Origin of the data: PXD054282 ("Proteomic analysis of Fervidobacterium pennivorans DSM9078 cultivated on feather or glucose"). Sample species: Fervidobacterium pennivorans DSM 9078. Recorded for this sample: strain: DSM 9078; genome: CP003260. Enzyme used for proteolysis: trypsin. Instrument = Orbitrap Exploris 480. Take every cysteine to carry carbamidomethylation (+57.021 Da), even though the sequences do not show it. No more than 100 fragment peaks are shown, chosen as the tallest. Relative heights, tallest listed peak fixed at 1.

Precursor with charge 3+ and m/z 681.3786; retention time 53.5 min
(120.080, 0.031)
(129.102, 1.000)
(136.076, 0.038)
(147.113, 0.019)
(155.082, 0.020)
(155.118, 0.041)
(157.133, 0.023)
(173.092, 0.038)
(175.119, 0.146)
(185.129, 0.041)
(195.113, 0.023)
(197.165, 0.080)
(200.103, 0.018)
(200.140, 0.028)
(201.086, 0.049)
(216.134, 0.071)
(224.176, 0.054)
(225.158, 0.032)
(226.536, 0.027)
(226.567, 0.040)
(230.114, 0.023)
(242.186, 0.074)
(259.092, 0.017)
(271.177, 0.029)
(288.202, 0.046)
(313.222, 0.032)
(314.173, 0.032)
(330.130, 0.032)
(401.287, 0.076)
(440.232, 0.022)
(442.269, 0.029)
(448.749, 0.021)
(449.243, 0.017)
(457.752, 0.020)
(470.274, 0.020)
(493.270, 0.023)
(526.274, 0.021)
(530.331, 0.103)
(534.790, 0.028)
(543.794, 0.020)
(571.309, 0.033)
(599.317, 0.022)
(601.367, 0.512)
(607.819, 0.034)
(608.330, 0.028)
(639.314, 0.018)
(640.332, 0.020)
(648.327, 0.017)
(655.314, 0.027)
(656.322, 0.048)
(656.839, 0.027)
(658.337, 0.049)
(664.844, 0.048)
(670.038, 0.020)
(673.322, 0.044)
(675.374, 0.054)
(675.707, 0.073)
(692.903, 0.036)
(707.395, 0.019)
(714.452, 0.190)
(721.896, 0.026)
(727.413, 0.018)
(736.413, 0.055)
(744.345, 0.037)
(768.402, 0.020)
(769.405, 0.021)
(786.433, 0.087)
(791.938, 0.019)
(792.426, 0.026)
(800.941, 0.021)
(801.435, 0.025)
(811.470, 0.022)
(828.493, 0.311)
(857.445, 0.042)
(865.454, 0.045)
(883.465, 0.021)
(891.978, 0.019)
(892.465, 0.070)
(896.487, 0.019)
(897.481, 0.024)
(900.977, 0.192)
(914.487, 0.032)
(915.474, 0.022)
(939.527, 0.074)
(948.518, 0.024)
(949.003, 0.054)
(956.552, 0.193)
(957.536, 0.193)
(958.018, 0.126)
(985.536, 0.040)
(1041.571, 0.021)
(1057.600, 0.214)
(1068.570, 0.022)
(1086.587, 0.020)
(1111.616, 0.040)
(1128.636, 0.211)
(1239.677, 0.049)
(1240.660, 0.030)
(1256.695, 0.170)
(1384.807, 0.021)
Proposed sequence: KLAEESKQATQNIAEILR (prob. 99%)
Monoisotopic mass: 2041.1168 Da; Error: -1.4 ppm; Backbone bonds with an ion: 16 of 17; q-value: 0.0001; Protein: Methyl-accepting chemotaxis protein (Ferpe_0218, H9UA26); Measured neutral mass: 2041.114 Da
Fragment assignments: y5 (601.367); y7 (828.493); y9 (1057.600); y10 (1128.636); a9 (957.536); y8 (956.552); y16++ (900.977); y6 (714.452); y11 (1256.695); y1 (175.119); y4 (530.331); b7 (786.433); y3 (401.287); b2 (242.186); y8-NH3 (939.527); precursor-NH3+++ (675.707); internal SK (216.134); y16-NH3++ (892.465); y13++ (736.413); b2-H2O (224.176); y17-NH3++ (949.003); precursor-H2O+++ (675.374); y11-NH3 (1239.677); b6 (658.337); internal AE (201.086); b12-NH3++ (656.322); b12++ (664.844); y2 (288.202); y15++ (865.454); internal LA (185.129); y10-NH3 (1111.616); b9 (985.536); internal AT (173.092); y12++ (692.903); b11++ (607.819); b5 (571.309); b3 (313.222); b2-NH3 (225.158); internal AEE (330.130); b8 (914.487); internal LAE (314.173); b4 (442.269); y2-NH3 (271.177); b10-H2O++ (534.790); y14-NH3++ (792.426); y17-H2O++ (948.518); b8-NH3 (897.481); b9++ (493.270); internal LA-CO (157.133); internal TQ (230.114); b10-H2O (1068.570); b11-NH3++ (599.317); y7-NH3 (811.470); y12 (1384.807); y14++ (800.941); b8-H2O++ (448.749); b7-NH3 (769.405); y8-NH3++ (470.274); b10 (1086.587); b6-H2O (640.332); internal AT-H2O (155.082); b8++ (457.752); b10++ (543.794); b8-H2O (896.487); y16-H2O++ (891.978); y14-H2O++ (791.938); y13-H2O++ (727.413); internal QA (200.103); internal EE (259.092); b8-NH3++ (449.243)